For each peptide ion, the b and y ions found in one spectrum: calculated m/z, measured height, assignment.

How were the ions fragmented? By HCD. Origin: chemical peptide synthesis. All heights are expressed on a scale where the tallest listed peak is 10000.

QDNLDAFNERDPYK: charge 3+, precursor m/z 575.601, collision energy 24
147.113(700) = y1
244.093(700) = b2
310.176(200) = y2
339.682(100) = y5++
358.136(300) = b3
404.203(200) = y6++
407.229(4600) = y3
461.225(800) = y7++
471.220(200) = b4
534.759(1700) = y8++
570.278(9702) = y9++
627.791(10000) = y10++
659.787(800) = b11++
684.333(2000) = y11++
741.355(2300) = y12++
798.868(1500) = y13++
804.352(500) = b7
921.442(100) = y7

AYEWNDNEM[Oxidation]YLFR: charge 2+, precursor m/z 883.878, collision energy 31
175.119(3301) = y1
235.108(10000) = b2
322.187(6001) = y2
364.150(5601) = b3
435.271(3701) = y3
550.230(1100) = b4
598.335(3501) = y4
609.266(200) = y9++
664.273(400) = b5
702.306(1100) = y10++
745.370(2800) = y5
779.299(200) = b6
848.359(100) = y12++
874.413(2100) = y6
988.456(3999) = y7
1103.483(6001) = y8
1217.526(9702) = y9
1403.605(4099) = y10
1532.647(1500) = y11

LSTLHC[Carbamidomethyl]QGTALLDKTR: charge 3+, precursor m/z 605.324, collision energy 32
175.119(1936) = y1
201.123(1936) = b2
202.634(323) = y3++
260.148(645) = y4++
276.167(1290) = y2
302.171(645) = b3
316.690(2258) = y5++
373.232(1936) = y6++
404.262(4517) = y3
408.751(1290) = y7++
449.216(645) = b8++
459.274(645) = y8++
499.740(968) = b9++
519.289(8066) = y4
535.258(1290) = b10++
552.314(968) = b5
631.830(2903) = y11++
632.373(10000) = y5
648.342(645) = b12++
700.359(7095) = y12++
712.345(645) = b6
745.457(4839) = y6
756.901(1290) = y13++
807.425(3225) = y14++
816.494(3547) = y7
840.403(3547) = b7
850.941(4517) = y15++
897.425(968) = b8
917.541(968) = y8
974.563(2903) = y9
998.472(2903) = b9
1069.510(2258) = b10
1102.621(645) = y10
1182.594(968) = b11
1262.652(1613) = y11

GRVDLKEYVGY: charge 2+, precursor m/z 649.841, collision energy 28
182.081(1899) = y1
214.130(500) = b2
239.103(3000) = y2
313.198(300) = b3
335.206(300) = b6++
338.171(1700) = y3
399.727(1899) = b7++
428.225(3799) = b4
481.259(6299) = b8++
501.234(800) = y4
530.793(10000) = b9++
541.309(3999) = b5
559.304(2400) = b10++
630.277(300) = y5
669.404(4700) = b6
758.372(500) = y6
798.447(4500) = b7
871.456(1000) = y7
961.510(3899) = b8
986.483(200) = y8
1060.579(1300) = b9
1085.551(300) = y9
1117.600(300) = b10

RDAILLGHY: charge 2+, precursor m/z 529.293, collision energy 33
182.081(600) = y1
272.135(200) = b2
319.140(2800) = y2
341.716(100) = b6++
343.172(200) = b3
376.162(1400) = y3
438.756(1700) = b8++
456.257(700) = b4
489.246(300) = y4
569.341(2100) = b5
602.330(200) = y5
682.425(2300) = b6
739.446(10000) = b7
876.505(300) = b8

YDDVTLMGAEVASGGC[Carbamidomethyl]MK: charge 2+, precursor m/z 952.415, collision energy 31
147.113(200) = y1
278.153(600) = y2
279.098(1500) = b2
394.124(6699) = b3
438.184(900) = y3
493.193(300) = b4
495.205(1200) = y4
552.227(3000) = y5
594.241(700) = b5
639.259(4900) = y6
707.325(500) = b6
710.296(4700) = y7
809.364(2600) = y8
838.365(200) = b7
938.407(2100) = y9
1009.444(1700) = y10
1066.466(10000) = y11
1197.506(7300) = y12
1310.590(3000) = y13
1411.638(3799) = y14
1625.733(200) = y16

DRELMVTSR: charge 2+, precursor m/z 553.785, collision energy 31
175.119(1000) = y1
262.151(200) = y2
272.135(400) = b2
363.199(400) = y3
401.178(200) = b3
462.267(600) = y4
496.271(10000) = y8++
514.262(300) = b4
593.308(1000) = y5
645.302(600) = b5
706.392(900) = y6
744.371(700) = b6
835.434(1200) = y7
845.419(400) = b7
932.451(500) = b8